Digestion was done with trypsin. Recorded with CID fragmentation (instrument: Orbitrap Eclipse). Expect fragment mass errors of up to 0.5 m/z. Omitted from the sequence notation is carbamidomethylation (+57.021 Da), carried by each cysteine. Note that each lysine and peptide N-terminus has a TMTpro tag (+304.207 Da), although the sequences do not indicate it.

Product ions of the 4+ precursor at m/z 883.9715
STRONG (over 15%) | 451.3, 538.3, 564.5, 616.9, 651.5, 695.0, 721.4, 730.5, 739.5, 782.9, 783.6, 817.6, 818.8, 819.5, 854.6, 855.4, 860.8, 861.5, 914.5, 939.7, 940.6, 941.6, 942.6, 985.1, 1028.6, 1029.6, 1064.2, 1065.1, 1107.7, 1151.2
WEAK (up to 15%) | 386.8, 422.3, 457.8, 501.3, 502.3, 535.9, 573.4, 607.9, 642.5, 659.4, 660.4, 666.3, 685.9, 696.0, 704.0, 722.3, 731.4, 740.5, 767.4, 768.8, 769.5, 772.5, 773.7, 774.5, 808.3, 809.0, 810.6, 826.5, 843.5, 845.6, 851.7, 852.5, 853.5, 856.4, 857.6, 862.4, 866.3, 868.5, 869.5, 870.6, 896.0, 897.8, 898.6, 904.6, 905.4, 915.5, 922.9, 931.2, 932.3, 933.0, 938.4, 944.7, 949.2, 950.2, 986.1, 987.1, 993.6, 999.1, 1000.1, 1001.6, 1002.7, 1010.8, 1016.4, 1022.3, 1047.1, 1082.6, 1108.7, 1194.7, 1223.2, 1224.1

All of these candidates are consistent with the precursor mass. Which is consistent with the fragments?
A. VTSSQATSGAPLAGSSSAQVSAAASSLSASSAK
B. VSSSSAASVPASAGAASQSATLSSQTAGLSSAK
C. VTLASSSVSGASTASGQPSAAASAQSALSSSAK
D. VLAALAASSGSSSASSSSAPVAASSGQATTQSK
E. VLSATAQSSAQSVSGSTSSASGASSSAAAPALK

It is D, VLAALAASSGSSSASSSSAPVAASSGQATTQSK. Looking at matched b and y ions, we get 11 for A, 5 for B, 6 for C, 22 for D and 3 for E.

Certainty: confident, 99%
Marked peaks:
| m/z | ion |
|---|---|
| 451.3 | y1+ |
| 538.3 | y2+ |
| 666.3 | y3+ |
| 767.4 | y4+ |
| 868.5 | y5+ |
| 854.6 | y15++ |
| 941.6 | y17++ |
| 985.1 | y18++ |
| 1028.6 | y19++ |
| 1064.2 | y20++ |
| 1107.7 | y21++ |
| 1151.2 | y22++ |
| 1223.2 | y24++ |
| 659.4 | b4+ |
| 772.5 | b5+ |
| 843.5 | b6+ |
| 914.5 | b7+ |
| 1001.6 | b8+ |
| 949.2 | b19++ |
| 1047.1 | b21++ |
| 1082.6 | b22++ |
| 817.6 | b16-H2O++ |
| 904.6 | b18-H2O++ |
| 869.5 | y5+ isotope |
| 915.5 | b7+ isotope |
| 1002.7 | b8+ isotope |